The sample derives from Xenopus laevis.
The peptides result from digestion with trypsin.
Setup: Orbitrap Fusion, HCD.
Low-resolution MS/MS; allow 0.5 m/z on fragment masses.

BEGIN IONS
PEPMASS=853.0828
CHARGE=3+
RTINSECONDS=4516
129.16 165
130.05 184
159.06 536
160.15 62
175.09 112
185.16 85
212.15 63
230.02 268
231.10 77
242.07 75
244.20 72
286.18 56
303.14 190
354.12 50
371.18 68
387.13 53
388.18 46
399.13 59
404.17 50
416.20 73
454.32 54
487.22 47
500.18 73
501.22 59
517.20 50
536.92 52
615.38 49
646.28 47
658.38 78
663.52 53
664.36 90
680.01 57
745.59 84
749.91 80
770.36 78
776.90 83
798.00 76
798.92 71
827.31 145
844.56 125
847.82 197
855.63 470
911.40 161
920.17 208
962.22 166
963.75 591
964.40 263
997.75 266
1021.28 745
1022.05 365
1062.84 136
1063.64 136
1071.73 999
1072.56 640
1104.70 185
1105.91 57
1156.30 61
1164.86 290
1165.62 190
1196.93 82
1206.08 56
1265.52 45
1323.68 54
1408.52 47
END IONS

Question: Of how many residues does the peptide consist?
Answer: A total of 21 residues.

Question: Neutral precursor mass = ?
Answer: 2556.227 Da [(m/z − 1.00728) × 3].

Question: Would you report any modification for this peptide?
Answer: Negative.

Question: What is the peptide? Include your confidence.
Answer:
1. DNWTDSEGYYRVNIGEILEKR (99%)

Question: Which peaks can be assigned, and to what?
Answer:
1071.73: y9+ or y18++
1021.28: y17++
963.75: y16++
159.06: W immonium
855.63: y14++
1164.86: y19++
230.02: b2+
920.17: y15++
303.14: y2+
911.40: y15-NH3++ or y15-H2O++
827.31: y13++ or y7-NH3+
1063.64: b18++
844.56: y7+
175.09: y1+
664.36: y11++
745.59: y12++
776.90: y19+++
658.38: y5+
770.36: y6-NH3+
416.20: b3+
500.18: b4-NH3+
212.15: b2-H2O+
399.13: b3-NH3+
286.18: y2-NH3+
517.20: b4+

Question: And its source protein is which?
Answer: Serine/threonine-protein kinase PRP4 homolog (prp4k.S, Q5XGS7), residues 650 to 670; the same sequence is also encoded elsewhere (other genes: 2).

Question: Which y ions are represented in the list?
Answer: y1, y2, y5, y7, y11, y12, y14, y15, y16, y17 and y19.

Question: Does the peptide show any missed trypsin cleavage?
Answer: 2 missed, following R11 and K20.

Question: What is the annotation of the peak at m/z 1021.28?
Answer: You are looking at y17++ at m/z 1021.28, which corresponds to the last 17 residues (DSEGYYRVNIGEILEKR), charge 2+.